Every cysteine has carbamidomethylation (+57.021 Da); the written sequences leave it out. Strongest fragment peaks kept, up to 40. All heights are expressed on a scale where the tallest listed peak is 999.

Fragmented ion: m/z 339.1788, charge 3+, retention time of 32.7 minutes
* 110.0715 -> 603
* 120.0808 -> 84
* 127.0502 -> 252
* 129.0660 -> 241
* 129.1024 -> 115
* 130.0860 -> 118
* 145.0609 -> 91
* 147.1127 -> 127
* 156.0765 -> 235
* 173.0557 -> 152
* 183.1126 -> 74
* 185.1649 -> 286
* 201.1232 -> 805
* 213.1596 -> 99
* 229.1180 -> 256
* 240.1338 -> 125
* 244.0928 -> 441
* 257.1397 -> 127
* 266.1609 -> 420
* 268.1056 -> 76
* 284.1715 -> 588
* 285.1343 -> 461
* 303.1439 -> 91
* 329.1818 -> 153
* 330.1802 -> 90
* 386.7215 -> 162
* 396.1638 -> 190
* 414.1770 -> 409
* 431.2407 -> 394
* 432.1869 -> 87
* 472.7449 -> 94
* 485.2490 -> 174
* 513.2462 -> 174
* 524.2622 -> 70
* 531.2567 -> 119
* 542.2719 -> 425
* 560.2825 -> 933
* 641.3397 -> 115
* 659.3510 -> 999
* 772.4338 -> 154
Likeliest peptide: AGDLVEFHK (firm, 99%)
PTMs: none
Intensity explained: 86%
Bond coverage: 8 of 8
Protein match: Ectonucleotide pyrophosphatase/phosphodiesterase family member 7 (ENPP7, Q6UWV6)
Protein positions: 256-264
Neutral mass: 1014.515 Da
Order taken from the database: none
Labelled peaks: 110.0715 [H immonium] | 120.0808 [F immonium] | 129.0660 [b2] | 129.1024 [y1-H2O] | 130.0860 [y1-NH3] | 145.0609 [GD-CO internal] | 147.1127 [y1] | 173.0557 [GD internal] | 185.1649 [LV-CO internal] | 201.1232 [DL-CO internal] | 213.1596 [LV internal] | 229.1180 [DL internal] | 244.0928 [b3] | 257.1397 [FH-CO internal] | 266.1609 [y2-H2O] | 284.1715 [y2] | 285.1343 [FH internal] | 330.1802 [y5++] | 386.7215 [y6++] | 396.1638 [EFH-H2O internal] | 414.1770 [EFH internal] | 431.2407 [y3] | 472.7449 [y8++] | 513.2462 [VEFH internal] | 542.2719 [y4-H2O] | 560.2825 [y4] | 641.3397 [y5-H2O] | 659.3510 [y5] | 772.4338 [y6]

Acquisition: This one is from Homo sapiens. The digest was prepared with trypsin. Spectra were acquired by HCD fragmentation.